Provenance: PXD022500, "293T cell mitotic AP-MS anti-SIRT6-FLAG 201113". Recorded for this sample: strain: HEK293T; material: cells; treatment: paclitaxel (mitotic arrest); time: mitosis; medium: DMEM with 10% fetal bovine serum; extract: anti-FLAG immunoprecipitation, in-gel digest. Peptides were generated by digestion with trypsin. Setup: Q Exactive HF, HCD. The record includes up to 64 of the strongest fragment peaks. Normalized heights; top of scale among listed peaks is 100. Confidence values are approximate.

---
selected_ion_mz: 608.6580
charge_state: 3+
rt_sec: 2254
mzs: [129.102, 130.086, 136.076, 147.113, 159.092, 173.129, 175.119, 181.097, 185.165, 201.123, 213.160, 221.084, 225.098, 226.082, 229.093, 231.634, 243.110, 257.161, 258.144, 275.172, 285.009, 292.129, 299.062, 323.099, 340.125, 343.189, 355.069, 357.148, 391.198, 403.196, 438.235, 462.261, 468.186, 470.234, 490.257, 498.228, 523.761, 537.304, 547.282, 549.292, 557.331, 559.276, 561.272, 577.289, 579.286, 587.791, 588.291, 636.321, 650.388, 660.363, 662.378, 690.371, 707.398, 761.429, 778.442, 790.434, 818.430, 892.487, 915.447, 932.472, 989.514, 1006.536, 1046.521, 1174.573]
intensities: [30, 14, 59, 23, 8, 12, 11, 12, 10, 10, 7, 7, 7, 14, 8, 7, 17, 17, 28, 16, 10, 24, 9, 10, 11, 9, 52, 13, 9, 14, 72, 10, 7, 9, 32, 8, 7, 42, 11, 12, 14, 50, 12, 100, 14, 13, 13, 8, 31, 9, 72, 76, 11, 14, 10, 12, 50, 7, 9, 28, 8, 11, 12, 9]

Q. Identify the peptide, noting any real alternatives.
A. RWFSIQNNQLVYQK - 0.99

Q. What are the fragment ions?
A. 147.113 is y1 +K; 275.172 is y2 +Q; 438.235 is y3 +Y; 537.304 is y4 +V; 650.388 is y5 +L; 778.442 is y6 +Q; 892.487 is y7 +N; 1006.536 is y8 +N; 343.189 is b2 +RW; 490.257 is b3 +F; 577.289 is b4 +S; 690.371 is b5 +I; 818.430 is b6 +Q; 932.472 is b7 +N; 1046.521 is b8 +N; 523.761 is b8^2; 1174.573 is b9 +Q; 587.791 is b9^2; 129.102 is y1-H2O; 130.086 is y1-NH3; 257.161 is y2-H2O; 258.144 is y2-NH3; 761.429 is y6-NH3; 989.514 is y8-NH3; 559.276 is b4-H2O; 915.447 is b7-NH3; 462.261 is a3; 549.292 is a4; 662.378 is a5; 790.434 is a6; 173.129 is internal SI-CO; 185.165 is internal LV-CO; 201.123 is internal SI; 213.160 is internal LV; 229.093 is internal NN; 243.110 is internal QN; 292.129 is internal YQ; 391.198 is internal VYQ; 470.234 is internal IQNN; 136.076 is imm. Y; 159.092 is imm. W; 588.291 is b9^2+i

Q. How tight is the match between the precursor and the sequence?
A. The error is +2.4 ppm, given a calculated m/z of 608.6566.

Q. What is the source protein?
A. Arf-GAP with coiled-coil, ANK repeat and PH domain-containing protein 2 (ACAP2, Q15057), residues 287 to 300.